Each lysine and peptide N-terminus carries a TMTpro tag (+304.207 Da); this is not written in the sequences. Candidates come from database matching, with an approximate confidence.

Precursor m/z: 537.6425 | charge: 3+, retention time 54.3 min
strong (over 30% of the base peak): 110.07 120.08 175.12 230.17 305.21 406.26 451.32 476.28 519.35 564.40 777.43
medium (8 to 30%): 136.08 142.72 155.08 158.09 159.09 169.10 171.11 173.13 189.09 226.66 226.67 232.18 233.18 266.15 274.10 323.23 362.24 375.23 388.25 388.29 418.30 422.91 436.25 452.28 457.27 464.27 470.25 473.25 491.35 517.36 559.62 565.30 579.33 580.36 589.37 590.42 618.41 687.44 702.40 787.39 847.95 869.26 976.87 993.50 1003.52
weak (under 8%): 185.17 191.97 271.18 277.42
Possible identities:
#1 TLVSEGMLTSLR, 99%
Elemental formula: C63[13C]7H124N16[15N]2O22S | Precursor error: +1.4 ppm | Explained intensity: 33% | Bonds covered: 8 of 11 | Protein's organism: Homo sapiens | Measured neutral mass: 1609.906 Da
What each peak is: y(1)-NH3 158.09; y(1) 175.12; y(2)-NH3 271.18; internal SEG 274.10; whole tag 305.21; y(3) 375.23; b(1) 406.26; y(4) 476.28; a(2) 491.35; b(2) 519.35; y(5) 589.37; a(3) 590.42; b(3) 618.41; b(4)-H2O 687.44; y(7) 777.43; y(9) 993.50

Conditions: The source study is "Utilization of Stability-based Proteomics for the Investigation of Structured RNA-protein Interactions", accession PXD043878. The sample was taken from Homo sapiens. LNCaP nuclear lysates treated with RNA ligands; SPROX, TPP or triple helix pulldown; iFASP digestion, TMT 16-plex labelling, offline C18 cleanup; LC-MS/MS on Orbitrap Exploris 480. Sample conditions: strain: LNCaP; material: nuclear lysate. Protein digestion was performed with trypsin. The spectra come from Orbitrap Exploris 480, and fragmentation was by HCD.